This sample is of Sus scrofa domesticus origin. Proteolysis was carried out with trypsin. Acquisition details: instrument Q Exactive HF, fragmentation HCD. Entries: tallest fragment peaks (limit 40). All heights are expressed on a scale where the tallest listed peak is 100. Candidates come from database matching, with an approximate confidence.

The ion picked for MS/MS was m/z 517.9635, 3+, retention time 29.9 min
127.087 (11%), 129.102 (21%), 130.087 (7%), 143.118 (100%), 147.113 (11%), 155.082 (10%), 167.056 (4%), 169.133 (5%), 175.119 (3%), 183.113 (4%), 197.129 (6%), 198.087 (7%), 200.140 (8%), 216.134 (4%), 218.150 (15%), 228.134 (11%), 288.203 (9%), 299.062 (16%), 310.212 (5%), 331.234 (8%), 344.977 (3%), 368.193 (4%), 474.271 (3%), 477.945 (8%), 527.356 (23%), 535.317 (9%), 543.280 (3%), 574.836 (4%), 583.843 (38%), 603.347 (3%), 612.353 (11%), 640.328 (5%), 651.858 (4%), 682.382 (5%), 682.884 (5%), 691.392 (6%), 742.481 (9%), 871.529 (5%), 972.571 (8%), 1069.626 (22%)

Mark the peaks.
y1 (147.11), y2 (218.15), y3 (331.23), y5 (527.36), y7 (742.48), y8 (871.53), y9 (972.57), y10 (1069.63), y10^2+ (535.32), y11^2+ (583.84), y12^2+ (612.35), y14^2+ (691.39), b2 (228.13), y1-18 (129.10), y1-17 (130.09), y11-18^2+ (574.84), y12-18^2+ (603.35), y14-18^2+ (682.38), b4-18 (368.19), a1 (143.12), a2 (200.14), int GP-28 (127.09), int GP (155.08), int PV-28 (169.13), int PV (197.13), int SK (216.13), int PVI (310.21), int PTESK (543.28), int PPTESK (640.33), y14-18^2+ iso1 (682.88)

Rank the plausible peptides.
{"(cam)-IGTGPPTESKPVIAK": 0.85}

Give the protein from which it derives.
Titin (A0A480SN35), residues 13151 to 13165 (other genes whose proteins hold it: 19).

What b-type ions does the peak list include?
b2.